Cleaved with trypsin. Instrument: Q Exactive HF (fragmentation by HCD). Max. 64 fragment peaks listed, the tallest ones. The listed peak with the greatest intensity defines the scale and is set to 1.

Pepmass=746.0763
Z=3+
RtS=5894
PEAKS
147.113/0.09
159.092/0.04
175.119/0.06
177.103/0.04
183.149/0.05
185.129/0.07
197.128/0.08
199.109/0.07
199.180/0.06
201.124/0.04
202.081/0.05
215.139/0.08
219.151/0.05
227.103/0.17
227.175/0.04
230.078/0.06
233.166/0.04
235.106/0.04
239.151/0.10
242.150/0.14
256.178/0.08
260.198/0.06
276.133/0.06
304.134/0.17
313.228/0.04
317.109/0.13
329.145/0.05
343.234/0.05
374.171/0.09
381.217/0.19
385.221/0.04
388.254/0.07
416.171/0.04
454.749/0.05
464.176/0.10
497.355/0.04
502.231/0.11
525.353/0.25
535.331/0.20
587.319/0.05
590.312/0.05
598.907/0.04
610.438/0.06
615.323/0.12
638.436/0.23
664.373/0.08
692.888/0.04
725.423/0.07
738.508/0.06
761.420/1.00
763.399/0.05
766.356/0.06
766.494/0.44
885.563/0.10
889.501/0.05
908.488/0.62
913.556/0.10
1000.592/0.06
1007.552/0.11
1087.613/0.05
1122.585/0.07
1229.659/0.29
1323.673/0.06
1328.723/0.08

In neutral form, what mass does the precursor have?
Multiplying (m/z − 1.00728) by 3 gives a neutral mass of 2235.207 Da.

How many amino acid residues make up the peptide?
19 residues in total.

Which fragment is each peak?
y1 +K = 147.113, y2 +L = 260.198, y3 +Q = 388.254, y4 +F = 535.331, y5 +E = 664.373, y6 +P = 761.420, y6(2+) = 381.217, y7 +F = 908.488, y7(2+) = 454.749, y8 +V = 1007.552, y9 +D = 1122.585, y11 +SN = 1323.673, b2 +VR = 256.178, b5 +IGV = 525.353, b6 +L = 638.436, b7 +Q = 766.494, b8 +F = 913.556, b9 +S = 1000.592, b11 +ND = 1229.659, b11(2+) = 615.323, b12 +V = 1328.723, b2-NH3 = 239.151, a5 = 497.355, a6 = 610.438, a8 = 885.563, int PE-CO = 199.109, int SN = 202.081, int PE = 227.103, int ND = 230.078, int FS = 235.106, int LQ = 242.150, int QF = 276.133, int SND = 317.109, int NDV = 329.145, int FPE = 374.171, int FSND = 464.176, int PEFQ = 502.231

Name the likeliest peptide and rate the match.
VRIGVLQFSNDVFPEFQLK
Conf.: 0.99

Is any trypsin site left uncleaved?
Cleavage was missed after R2, for a total of 1.